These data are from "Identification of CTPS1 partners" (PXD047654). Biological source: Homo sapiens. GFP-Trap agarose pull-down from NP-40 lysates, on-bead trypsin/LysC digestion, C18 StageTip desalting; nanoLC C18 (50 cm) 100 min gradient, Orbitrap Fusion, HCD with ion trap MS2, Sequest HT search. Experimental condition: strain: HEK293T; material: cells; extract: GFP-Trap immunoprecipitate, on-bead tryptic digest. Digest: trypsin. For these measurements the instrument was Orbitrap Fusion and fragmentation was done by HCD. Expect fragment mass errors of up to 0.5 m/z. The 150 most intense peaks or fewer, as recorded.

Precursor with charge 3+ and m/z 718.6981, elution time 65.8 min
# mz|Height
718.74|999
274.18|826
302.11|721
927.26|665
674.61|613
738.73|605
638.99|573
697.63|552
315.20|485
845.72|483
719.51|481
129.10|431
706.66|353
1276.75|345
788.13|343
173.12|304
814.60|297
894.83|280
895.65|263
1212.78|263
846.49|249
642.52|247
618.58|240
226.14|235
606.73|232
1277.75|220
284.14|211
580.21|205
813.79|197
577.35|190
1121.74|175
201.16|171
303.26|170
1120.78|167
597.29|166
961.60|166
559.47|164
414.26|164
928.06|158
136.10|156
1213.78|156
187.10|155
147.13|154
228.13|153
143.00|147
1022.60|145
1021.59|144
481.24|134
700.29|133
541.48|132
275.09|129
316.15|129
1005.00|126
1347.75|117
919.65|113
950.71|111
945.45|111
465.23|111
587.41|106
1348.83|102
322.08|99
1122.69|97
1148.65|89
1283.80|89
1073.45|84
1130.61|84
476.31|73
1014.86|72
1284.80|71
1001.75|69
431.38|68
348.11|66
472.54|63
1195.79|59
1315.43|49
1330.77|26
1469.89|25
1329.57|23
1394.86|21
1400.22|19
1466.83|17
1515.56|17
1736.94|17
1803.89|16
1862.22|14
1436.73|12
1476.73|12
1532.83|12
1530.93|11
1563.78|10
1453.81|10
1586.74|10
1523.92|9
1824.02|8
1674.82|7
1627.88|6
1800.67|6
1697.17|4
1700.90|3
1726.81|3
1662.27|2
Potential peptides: {"DWYDVKAPAM[Oxidation]FNIRNIGK": "99%"}
Mods: oxidation on M10
Monoisotopic mass: 2153.0728 Da
Intensity explained: 49%
Cleavages seen: 13 of 17
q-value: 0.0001
Source protein: Small ribosomal subunit protein eS1 (RPS3A, P61247)
Species: Homo sapiens
Observed mass: 2153.072 Da
Residues the ladder does not order: D1-W2, P8-M10, I16-G17
Fragment ions: 147.13 [y1], 431.38 [y4], 587.41 [y5], 700.29 [y6], 814.60 [y7], 961.60 [y8], 481.24 [y8++], 1276.75 [y11], 638.99 [y11++], 1347.75 [y12], 674.61 [y12++], 738.73 [y13++], 788.13 [y14++], 845.72 [y15++], 927.26 [y16++], 618.58 [y16+++], 302.11 [b2], 465.23 [b3], 580.21 [b4], 597.29 [b10++], 919.65 [b15++], 129.10 [y1-H2O], 187.10 [y2-NH3], 414.26 [y4-NH3], 1330.77 [y12-NH3], 284.14 [b2-H2O], 274.18 [a2], 136.10 [immonium Y], 1277.75 [y11 M+1], 1348.83 [y12 M+1]